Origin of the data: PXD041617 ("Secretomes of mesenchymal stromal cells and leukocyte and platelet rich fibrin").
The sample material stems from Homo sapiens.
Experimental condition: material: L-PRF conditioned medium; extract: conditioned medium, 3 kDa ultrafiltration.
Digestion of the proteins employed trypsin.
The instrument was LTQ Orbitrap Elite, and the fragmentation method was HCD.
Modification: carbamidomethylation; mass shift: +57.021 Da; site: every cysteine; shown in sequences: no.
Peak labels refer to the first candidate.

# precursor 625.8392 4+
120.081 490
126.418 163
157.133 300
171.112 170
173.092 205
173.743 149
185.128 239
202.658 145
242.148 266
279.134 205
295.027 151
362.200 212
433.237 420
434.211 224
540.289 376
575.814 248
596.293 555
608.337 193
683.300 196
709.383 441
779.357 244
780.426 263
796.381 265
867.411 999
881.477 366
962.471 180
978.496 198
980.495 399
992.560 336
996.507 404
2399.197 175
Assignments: 362.200 = y4, 433.237 = y5, 596.293 = y6, 709.383 = y7, 780.426 = y8, 881.477 = y9, 996.507 = y10, 683.300 = b6, 796.381 = b7, 867.411 = b8, 434.211 = b8^2+, 980.495 = b9, 540.289 = b10^2+, 575.814 = b11^2+, 173.092 = y4-NH3^2+, 978.496 = y10-H2O, 962.471 = b9-H2O, 157.133 = int. LA-CO, 171.112 = int. VA, 185.128 = int. LA, 242.148 = int. ALG
Sequences that fit: {"HLETDSLALVALGALDTALYAAGSK": "99%"}
Mods: none; Molecular formula: C111H182N28O37; Bond coverage: 13 of 24; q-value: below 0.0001; Precursor neutral mass: 2499.328 Da; Specificity: one end was not made by the enzyme; Order not fixed by the main ion series: H1-S6, L12-L15, A22-K25